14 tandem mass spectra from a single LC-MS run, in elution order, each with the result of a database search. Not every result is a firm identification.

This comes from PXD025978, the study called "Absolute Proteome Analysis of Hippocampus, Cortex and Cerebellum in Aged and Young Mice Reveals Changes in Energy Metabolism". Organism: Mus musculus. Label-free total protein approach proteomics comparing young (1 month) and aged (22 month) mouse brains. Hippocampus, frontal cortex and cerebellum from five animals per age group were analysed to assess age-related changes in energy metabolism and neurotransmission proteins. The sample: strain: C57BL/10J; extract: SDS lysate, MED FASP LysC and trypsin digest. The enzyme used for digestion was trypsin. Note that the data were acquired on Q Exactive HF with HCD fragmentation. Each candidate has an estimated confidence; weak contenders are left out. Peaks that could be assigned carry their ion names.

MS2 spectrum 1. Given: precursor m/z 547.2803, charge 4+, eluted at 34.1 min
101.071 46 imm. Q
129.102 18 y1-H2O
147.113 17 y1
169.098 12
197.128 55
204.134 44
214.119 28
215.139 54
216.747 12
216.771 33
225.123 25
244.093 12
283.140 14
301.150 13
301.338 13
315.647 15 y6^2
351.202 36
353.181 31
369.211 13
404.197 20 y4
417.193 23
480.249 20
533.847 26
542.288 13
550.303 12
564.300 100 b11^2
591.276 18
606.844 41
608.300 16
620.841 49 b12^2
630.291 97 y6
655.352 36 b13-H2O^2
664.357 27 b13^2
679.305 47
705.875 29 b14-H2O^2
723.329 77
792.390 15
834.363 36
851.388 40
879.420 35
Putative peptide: SRRPSVTQGTGLSTQPECGPK (confidence 90%)
Cleavages seen: 6 of 20; Measured neutral mass: 2185.092 Da
Further peaks fit a co-eluting peptide: VNSITVDNCK/2 at m/z 546.77, with b2 (214.12); b3 (301.15); y6 (679.31); y7 (792.39); y8 (879.42)

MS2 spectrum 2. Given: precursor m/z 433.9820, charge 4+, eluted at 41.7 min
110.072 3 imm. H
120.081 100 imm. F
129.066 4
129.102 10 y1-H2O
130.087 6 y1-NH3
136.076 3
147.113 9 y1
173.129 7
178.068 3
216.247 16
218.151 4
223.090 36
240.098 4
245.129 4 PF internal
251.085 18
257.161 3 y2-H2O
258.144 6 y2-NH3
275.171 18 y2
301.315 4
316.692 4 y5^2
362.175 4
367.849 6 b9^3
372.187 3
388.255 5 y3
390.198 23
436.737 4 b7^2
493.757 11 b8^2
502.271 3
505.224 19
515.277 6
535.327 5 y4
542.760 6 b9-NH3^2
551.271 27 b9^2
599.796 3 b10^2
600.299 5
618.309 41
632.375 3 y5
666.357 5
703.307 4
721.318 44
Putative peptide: RFHGRAFNDPFIQK (confidence 99%)
Cleavages seen: 7 of 13; Measured neutral mass: 1731.899 Da

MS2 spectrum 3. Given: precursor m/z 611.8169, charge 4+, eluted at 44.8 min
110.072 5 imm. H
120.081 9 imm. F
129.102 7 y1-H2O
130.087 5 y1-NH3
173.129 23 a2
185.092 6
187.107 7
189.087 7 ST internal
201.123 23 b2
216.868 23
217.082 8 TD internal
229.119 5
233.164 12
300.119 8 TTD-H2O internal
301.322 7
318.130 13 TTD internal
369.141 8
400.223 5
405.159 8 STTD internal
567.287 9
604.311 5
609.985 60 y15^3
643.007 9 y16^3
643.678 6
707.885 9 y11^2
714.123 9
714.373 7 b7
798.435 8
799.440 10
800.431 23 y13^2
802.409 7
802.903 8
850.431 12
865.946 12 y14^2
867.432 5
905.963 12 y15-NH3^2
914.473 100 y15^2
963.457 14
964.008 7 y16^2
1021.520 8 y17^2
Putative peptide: ISTTDVPMGQHNFQNRTLRTK (confidence 90%)
Cleavages seen: 7 of 20; Measured neutral mass: 2443.238 Da

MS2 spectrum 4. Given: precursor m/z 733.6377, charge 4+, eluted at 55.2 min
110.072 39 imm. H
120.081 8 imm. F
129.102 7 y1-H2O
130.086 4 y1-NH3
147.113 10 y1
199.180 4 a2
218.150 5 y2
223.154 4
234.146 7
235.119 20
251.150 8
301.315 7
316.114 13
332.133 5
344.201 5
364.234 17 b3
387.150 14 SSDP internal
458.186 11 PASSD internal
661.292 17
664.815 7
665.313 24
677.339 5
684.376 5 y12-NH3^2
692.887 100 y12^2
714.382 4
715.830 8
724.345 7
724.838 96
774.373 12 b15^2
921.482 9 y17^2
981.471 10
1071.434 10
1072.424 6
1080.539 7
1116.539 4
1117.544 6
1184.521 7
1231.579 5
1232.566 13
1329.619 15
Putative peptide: LLHLSSSTNHPASSDPRFQPLTAQQAK (confidence 60%)
Measured neutral mass: 2930.522 Da

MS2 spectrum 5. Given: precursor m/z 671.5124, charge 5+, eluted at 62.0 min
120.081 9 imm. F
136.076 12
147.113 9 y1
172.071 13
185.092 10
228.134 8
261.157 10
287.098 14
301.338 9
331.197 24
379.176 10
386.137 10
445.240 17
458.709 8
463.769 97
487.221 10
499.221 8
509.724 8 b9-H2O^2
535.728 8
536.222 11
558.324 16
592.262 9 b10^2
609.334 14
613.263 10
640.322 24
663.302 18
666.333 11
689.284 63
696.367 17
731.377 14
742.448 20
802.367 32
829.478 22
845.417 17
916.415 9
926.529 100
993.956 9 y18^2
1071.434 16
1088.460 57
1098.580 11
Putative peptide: HMDHVESSLFIAPGTVRSSDDLEENSSEHK (confidence 60%)
Measured neutral mass: 3352.526 Da

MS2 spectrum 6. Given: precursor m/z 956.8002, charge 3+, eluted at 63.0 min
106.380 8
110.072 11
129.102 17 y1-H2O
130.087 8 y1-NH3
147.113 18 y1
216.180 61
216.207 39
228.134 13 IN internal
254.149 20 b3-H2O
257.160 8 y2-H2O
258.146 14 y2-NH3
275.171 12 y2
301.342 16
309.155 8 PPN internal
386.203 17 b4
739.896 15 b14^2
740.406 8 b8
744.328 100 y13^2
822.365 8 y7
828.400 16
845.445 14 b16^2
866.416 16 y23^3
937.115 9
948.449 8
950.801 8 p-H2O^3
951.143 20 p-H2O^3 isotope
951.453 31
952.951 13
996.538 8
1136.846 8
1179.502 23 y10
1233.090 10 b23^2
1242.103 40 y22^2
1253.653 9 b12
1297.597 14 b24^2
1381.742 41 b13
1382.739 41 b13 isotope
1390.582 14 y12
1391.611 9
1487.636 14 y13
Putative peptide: ASINPVTGRVEEKPPNPMEGMTEEQK (confidence 90%)
Cleavages seen: 11 of 25; Measured neutral mass: 2867.379 Da

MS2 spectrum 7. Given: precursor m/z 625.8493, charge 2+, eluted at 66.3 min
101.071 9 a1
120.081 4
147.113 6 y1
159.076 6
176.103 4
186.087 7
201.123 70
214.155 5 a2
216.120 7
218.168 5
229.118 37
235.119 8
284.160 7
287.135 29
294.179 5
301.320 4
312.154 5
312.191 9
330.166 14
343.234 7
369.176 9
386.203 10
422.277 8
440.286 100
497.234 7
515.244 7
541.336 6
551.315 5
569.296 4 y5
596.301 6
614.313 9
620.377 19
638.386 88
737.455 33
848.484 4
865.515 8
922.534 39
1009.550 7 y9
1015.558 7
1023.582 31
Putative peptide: QLPLMVVGEHK (confidence 90%)
Cleavages seen: 3 of 10; Measured neutral mass: 1249.684 Da
Further peaks fit a co-eluting peptide: DLTGQVPTPPVK/2 at m/z 626.35, with b2 (229.12); b3 (330.17); y3 (343.23); y4 (440.29); b5 (515.24); y5 (541.34); b6 (614.31); y6 (638.39); y7 (737.46); y8 (865.52); y9 (922.53); y10 (1023.58)

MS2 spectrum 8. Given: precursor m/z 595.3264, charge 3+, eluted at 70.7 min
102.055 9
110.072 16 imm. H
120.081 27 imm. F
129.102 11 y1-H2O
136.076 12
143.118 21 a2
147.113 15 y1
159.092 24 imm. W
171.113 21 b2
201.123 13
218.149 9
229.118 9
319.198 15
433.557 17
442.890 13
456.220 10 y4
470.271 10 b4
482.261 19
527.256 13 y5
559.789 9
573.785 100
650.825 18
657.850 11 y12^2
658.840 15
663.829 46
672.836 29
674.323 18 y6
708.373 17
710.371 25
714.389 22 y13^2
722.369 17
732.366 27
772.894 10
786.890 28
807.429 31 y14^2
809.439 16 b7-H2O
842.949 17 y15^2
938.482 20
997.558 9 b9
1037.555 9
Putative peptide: VAWLNRSGIIFAGHDK (confidence 99%)
Cleavages seen: 9 of 15; Measured neutral mass: 1782.957 Da

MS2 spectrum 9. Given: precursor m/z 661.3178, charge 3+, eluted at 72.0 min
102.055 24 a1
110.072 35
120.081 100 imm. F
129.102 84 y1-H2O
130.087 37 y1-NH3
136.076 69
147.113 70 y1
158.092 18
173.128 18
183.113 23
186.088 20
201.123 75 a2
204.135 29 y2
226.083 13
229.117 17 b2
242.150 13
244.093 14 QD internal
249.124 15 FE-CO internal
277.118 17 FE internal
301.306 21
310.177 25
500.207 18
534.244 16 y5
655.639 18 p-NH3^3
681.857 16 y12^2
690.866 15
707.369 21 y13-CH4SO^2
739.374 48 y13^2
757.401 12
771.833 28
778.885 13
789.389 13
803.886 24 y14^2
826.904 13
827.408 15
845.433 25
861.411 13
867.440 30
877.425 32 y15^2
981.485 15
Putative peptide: EVFEDAM[Oxidation]EIRLVSQDGK (confidence 90%)
Cleavages seen: 7 of 16; Measured neutral mass: 1980.932 Da

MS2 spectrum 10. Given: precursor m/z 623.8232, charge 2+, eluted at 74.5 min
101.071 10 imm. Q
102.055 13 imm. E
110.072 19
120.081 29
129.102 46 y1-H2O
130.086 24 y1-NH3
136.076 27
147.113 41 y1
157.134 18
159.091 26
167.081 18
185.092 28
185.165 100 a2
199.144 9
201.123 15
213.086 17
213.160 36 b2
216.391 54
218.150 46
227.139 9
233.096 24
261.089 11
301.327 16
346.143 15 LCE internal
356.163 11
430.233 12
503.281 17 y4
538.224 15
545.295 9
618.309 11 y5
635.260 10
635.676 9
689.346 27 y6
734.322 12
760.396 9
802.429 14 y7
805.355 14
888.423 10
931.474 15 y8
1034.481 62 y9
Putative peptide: VLCELADLQDK (confidence 99%)
Cleavages seen: 7 of 10; Measured neutral mass: 1245.632 Da

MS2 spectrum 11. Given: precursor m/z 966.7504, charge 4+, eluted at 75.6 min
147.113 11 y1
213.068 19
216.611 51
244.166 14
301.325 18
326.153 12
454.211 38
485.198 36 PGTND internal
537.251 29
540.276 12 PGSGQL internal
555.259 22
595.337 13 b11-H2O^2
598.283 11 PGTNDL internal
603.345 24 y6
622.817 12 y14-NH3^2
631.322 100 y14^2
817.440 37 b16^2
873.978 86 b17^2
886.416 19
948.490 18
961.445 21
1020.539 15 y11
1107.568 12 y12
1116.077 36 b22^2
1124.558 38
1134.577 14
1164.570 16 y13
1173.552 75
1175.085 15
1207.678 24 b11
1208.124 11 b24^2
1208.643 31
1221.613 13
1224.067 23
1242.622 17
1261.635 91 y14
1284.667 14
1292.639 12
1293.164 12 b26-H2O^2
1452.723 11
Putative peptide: ILRDVHTALSTPGSGQLPGTNDLASTPGSGSSSVSAGLQK (confidence 90%)
Cleavages seen: 11 of 39; Measured neutral mass: 3862.972 Da

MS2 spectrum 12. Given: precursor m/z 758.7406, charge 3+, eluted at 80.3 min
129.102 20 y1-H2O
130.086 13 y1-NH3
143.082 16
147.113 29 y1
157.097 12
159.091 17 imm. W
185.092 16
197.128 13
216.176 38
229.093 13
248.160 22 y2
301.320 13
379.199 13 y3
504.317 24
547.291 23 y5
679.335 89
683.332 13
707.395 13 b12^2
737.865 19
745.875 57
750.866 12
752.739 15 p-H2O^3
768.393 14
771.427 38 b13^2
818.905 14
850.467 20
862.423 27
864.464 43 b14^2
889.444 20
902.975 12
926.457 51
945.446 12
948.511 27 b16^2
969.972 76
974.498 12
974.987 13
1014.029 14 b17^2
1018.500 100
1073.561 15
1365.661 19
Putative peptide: RIFRLLGTPTEEQWPAMTK (confidence 90%)
Cleavages seen: 6 of 18; Measured neutral mass: 2273.200 Da

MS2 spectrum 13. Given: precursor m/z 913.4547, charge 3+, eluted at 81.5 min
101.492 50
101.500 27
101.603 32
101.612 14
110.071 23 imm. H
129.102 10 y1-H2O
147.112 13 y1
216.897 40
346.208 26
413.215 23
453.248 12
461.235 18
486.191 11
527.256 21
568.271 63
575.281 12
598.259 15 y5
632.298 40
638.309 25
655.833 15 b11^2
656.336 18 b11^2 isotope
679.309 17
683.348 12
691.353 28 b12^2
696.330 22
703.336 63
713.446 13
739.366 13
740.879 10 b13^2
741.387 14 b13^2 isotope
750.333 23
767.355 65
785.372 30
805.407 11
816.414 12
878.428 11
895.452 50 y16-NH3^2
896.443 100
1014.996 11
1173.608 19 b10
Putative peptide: DFLNRSAQLQHAVQSQGFIGYCQK (confidence 90%)
Cleavages seen: 6 of 23; Measured neutral mass: 2737.342 Da

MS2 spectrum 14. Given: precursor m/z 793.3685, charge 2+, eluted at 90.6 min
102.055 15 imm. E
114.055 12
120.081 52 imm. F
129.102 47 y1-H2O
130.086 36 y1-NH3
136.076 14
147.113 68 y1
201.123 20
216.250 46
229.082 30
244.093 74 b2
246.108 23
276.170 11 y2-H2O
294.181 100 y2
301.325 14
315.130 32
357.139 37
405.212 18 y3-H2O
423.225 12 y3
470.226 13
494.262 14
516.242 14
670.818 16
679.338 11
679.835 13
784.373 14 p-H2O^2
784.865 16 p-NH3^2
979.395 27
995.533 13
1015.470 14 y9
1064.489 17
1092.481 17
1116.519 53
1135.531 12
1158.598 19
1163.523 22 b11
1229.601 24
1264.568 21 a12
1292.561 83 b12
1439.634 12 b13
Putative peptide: QDVDLCLVSSCEFK (confidence 90%)
Cleavages seen: 5 of 13; Measured neutral mass: 1584.722 Da